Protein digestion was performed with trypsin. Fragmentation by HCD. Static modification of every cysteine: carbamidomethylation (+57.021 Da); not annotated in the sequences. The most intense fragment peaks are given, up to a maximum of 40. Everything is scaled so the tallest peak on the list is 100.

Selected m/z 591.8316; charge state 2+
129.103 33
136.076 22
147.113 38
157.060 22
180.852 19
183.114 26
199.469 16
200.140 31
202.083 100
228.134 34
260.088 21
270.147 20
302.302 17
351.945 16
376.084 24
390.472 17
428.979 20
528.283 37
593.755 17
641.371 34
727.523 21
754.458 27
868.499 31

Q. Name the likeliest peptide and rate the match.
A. SNINLLSFFK (0.99)

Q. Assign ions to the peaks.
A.
202.08  b2
147.11  y1
528.28  y4
228.13  internal-NI
641.37  y5
129.10  y1-H2O
200.14  internal-NI-CO
868.50  y7
754.46  y6